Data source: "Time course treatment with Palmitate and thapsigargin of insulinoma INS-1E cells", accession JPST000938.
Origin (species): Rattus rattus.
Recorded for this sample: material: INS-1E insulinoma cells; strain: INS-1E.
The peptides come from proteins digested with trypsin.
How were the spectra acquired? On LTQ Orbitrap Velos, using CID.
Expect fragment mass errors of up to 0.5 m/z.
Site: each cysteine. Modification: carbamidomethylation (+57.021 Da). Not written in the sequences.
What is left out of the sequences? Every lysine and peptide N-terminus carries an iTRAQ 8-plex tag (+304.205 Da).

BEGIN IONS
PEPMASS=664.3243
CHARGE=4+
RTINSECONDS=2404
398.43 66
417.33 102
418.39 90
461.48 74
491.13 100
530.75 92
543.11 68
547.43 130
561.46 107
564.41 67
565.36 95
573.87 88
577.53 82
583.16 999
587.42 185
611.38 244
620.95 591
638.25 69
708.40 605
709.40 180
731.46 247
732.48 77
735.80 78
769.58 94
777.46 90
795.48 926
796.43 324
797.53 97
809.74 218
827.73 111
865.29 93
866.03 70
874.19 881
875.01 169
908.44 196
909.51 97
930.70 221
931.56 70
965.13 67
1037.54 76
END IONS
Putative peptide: LEDSENHRNAFEISGSM(ox)IER, 0.99
Molecular formula: C103[13C]7H176N33[15N]O40S | Theoretical neutral mass: 2653.2709 Da | Intensity explained: 79% | Bond coverage: 10 of 19 | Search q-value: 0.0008
Explained peaks: 398.43 y7++ | 417.33 y3 | 491.13 b10+++ | 547.43 b2 | 564.41 y4 | 565.36 b7++ | 583.16 b12+++ | 620.95 b13+++ | 708.40 y6 | 709.40 y6 isotope | 731.46 b4-H2O | 732.48 b4-H2O isotope | 735.80 b10++ | 777.46 y7-H2O | 795.48 y7 | 796.43 y7 isotope | 809.74 b11++ | 827.73 b19+++ | 874.19 b12++ | 908.44 y8 | 909.51 y8 isotope | 930.70 b13++ | 965.13 b14-H2O++ | 1037.54 y9